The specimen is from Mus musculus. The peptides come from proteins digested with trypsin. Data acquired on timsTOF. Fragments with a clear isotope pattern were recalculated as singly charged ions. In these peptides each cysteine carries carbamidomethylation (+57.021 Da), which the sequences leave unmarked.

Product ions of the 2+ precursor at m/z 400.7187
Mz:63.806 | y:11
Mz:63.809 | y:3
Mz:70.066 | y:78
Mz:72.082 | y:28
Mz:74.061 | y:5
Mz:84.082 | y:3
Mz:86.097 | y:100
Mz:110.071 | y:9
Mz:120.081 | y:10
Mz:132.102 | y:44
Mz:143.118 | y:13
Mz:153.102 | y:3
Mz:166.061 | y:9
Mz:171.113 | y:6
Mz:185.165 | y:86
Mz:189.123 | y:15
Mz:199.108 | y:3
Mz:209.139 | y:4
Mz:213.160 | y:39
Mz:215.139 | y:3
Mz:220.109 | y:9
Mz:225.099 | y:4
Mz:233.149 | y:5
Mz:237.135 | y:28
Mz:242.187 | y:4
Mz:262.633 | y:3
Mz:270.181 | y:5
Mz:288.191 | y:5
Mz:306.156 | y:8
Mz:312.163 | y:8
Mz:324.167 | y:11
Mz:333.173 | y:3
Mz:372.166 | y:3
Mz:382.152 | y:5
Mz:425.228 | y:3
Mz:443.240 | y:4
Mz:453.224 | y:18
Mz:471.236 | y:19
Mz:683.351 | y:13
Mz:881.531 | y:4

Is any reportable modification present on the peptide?
Nope.

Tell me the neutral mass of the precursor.
Mass (neutral) 799.423 Da, computed as (m/z − 1.00728) × 2.

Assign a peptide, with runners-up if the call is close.
VHSFPTL
Probability: 98%

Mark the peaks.
ion	m/z
imm P	70.066
imm V	72.082
imm T	74.061
imm L/I	86.097
imm H	110.071
imm F	120.081
y1	132.102
int PT-CO	171.113
int PT	199.108
a2	209.139
y2-H2O	215.139
int HS	225.099
y2	233.149
b2	237.135
b3-H2O	306.156
b3	324.167
int HSF	372.166
a4	443.240
b4-H2O	453.224
b4	471.236
y6-H2O	683.351

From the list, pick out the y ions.
y1 and y2.

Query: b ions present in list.
b2, b3 and b4.